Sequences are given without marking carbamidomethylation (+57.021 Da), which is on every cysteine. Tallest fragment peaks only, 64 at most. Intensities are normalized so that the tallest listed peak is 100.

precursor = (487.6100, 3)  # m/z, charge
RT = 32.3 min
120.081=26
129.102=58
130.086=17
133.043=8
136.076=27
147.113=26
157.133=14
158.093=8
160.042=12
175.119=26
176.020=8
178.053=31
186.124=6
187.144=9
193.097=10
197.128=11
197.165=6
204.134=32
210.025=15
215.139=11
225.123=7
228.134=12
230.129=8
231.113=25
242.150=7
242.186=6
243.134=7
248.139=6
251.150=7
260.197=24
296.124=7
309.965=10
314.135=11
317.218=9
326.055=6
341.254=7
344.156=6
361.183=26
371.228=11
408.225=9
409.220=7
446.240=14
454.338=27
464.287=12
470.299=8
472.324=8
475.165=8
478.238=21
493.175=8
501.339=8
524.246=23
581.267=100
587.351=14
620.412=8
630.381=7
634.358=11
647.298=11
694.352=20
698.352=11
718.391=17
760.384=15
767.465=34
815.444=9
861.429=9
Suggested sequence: KLVIPSELGYGER - 0.99
Modifications: none
Chemical formula: C66H109N17O20
Calculated monoisotopic mass: 1459.8035 Da
Share of listed intensity explained: 34%
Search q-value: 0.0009
Source protein: Peptidyl-prolyl cis-trans isomerase FKBP2 (FKBP2, P26885)
Position in protein: 103-115
Interpreted peaks:
y5	581.267
b7	767.465
b4	454.338
imm. Y	136.076
y1	175.119
y3	361.183
y4	524.246
y6	694.352
int PSE	314.135
b6-H2O	620.412
y1-NH3	158.093
b3	341.254
int PSE-H2O	296.124
b2	242.186
y3-NH3	344.156

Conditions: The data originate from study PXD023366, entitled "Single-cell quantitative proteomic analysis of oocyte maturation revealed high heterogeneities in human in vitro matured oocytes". The analysed material came from Homo sapiens. Sample details: material: oocyte (single cell); time: metaphase II; treatment: in vivo maturation. The protease used was trypsin. The spectra come from Q Exactive HF, and fragmentation was by HCD.